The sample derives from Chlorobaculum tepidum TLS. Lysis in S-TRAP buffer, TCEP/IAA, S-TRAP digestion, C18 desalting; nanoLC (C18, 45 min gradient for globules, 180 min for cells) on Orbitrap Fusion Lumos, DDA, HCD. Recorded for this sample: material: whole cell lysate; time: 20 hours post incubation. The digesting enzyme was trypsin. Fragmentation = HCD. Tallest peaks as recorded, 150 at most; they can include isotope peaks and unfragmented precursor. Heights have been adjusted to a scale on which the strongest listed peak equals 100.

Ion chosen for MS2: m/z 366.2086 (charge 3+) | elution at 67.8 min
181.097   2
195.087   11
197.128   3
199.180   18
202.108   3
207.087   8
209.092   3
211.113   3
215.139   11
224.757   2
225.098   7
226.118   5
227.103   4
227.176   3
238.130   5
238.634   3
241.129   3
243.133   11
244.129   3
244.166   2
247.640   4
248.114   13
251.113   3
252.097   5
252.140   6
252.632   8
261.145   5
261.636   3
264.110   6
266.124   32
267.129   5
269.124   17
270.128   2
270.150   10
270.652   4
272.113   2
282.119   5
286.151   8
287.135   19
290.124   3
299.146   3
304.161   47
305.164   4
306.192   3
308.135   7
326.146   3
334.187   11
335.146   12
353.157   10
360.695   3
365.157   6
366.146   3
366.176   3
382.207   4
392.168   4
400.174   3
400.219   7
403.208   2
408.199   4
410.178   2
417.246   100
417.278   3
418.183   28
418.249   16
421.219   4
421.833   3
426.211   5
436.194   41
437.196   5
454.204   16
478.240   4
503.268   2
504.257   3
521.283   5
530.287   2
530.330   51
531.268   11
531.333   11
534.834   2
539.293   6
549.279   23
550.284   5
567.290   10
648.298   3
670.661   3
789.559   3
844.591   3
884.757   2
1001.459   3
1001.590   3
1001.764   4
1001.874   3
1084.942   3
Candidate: AGHSTILIER
Est. probability: 0.99
Also possible: none found
Molecular formula: C47H81N15O15 | Mass error: +0.3 ppm | Explained intensity: 68% | Backbone bonds with an ion: 6 of 9 | Species: Chlorobaculum tepidum | Measured neutral mass: 1095.604 Da | Order not shown by the fragments: A1-H3, E9-R10
Labelled peaks: 304.161 [y2]; 417.246 [y3]; 530.330 [y4]; 266.124 [b3]; 353.157 [b4]; 454.204 [b5]; 567.290 [b6]; 286.151 [y2-H2O]; 287.135 [y2-NH3]; 400.219 [y3-NH3]; 248.114 [b3-H2O]; 335.146 [b4-H2O]; 436.194 [b5-H2O]; 549.279 [b6-H2O]; 238.130 [a3]; 426.211 [a5]; 539.293 [a6]; 195.087 [internal GH]; 197.128 [internal TI-H2O]; 199.180 [internal IL-CO]; 207.087 [internal HS-H2O]; 215.139 [internal TI]; 225.098 [internal HS]; 227.176 [internal IL]; 243.133 [internal IE]; 264.110 [internal GHS-H2O]; 282.119 [internal GHS]; 308.135 [internal HST-H2O]; 326.146 [internal HST]; 267.129 [b3 iso1]; 305.164 [y2 iso1]; 418.249 [y3 iso1]; 437.196 [b5-H2O iso1]; 531.333 [y4 iso1]; 550.284 [b6-H2O iso1]